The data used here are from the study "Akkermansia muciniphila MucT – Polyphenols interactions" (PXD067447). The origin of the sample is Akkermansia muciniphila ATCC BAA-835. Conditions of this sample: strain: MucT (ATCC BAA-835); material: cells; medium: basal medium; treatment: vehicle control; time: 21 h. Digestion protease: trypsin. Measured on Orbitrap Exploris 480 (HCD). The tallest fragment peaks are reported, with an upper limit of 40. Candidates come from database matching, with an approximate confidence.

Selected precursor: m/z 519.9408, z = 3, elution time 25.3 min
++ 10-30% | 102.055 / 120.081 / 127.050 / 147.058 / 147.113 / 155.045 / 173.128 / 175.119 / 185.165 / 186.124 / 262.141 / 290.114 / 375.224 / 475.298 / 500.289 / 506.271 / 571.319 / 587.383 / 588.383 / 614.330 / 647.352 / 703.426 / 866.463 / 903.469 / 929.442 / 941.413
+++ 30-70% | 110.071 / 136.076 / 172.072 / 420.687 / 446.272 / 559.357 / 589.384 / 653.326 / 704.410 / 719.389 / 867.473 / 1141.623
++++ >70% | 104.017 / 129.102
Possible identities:
1) C[Propionamide]GGKPQDELISAIR (long shot)
Neutral mass: 1556.801 Da
Fragment annotation: {"y1": 175.12, "y4": 446.27, "y5": 559.36, "y10": 1141.62, "y10^2+": 571.32, "a1": 147.06, "immonium E": 102.06}